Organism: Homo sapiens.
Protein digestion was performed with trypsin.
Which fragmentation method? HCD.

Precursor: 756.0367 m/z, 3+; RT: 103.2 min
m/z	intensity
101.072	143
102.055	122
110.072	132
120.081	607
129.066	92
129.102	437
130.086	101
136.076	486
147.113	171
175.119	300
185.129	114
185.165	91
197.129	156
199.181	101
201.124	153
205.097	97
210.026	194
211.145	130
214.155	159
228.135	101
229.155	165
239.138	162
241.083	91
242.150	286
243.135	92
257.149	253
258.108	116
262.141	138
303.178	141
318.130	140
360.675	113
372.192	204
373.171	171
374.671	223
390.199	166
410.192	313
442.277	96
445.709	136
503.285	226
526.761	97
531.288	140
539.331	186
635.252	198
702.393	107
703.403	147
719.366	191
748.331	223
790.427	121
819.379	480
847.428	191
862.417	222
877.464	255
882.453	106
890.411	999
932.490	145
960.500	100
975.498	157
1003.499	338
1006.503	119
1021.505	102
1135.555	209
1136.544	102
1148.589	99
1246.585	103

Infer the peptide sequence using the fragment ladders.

The neutral mass calculated from the precursor m/z 756.0367 and charge 3+ is 2265.088 Da.

With water plus a proton (19.018) as the starting point, the y ladder from the C-terminus reads:
y1 147.113: +128.095 = K
y2 262.141: +115.028 = D
y3 390.199: +128.058 = Q
y4 503.285: +113.086 = L/I
y6 703.403: +200.118 = a gap that may be L/I + S, or T + V (this step gives no order)
y7 790.427: +87.024 = S
y8 877.464: +87.037 = S
y9 1006.503: +129.039 = E
y10 1135.555: +129.052 = E
Gap between the last y ion and the whole peptide (MH+): 1130.54 = an open gap

b series, reading in from the N-terminus, initial value a proton (1.007):
b 635.252: +634.245 = an open gap
b 748.331: +113.079 = L/I
b 819.379: +71.048 = A
b 890.411: +71.032 = A
b 1003.499: +113.088 = L/I

b 1003.499 plus y 1135.555 differs from the neutral mass plus two protons by 128.05 = Q

Reading, N- to C-terminus: [gap 634.245]LAALQEESS[gap 200.118]LQDK (unresolved stretches are given as masses). L stands for leucine or isoleucine, which have the same mass.

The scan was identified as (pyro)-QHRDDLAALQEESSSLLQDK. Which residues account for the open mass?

- (pyro)-QHRDD: calculated 634.246, observed 634.245
- SL: calculated 200.116, observed 200.118
Peptide mass: 2265.087 Da (calculated).

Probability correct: 99%
Fragment assignments:
| m/z | ion |
|---|---|
| 101.072 | immonium Q |
| 102.055 | immonium E |
| 110.072 | immonium H |
| 129.102 | y1-H2O |
| 130.086 | y1-NH3 |
| 147.113 | y1 |
| 185.129 | internal LA |
| 201.124 | internal SL |
| 214.155 | internal LQ-CO |
| 242.150 | internal LQ |
| 243.135 | y4-H2O 2+ |
| 258.108 | internal QE |
| 262.141 | y2 |
| 318.130 | b5 2+ |
| 372.192 | y3-H2O |
| 373.171 | y3-NH3 |
| 374.671 | b6 2+ |
| 390.199 | y3 |
| 410.192 | b7 2+ |
| 445.709 | b8 2+ |
| 503.285 | y4 |
| 635.252 | b5 |
| 703.403 | y6 |
| 748.331 | b6 |
| 790.427 | y7 |
| 819.379 | b7 |
| 862.417 | a8 |
| 877.464 | y8 |
| 890.411 | b8 |
| 975.498 | a9 |
| 1003.499 | b9 |
| 1006.503 | y9 |
| 1135.555 | y10 |
| 1246.585 | y11-NH3 |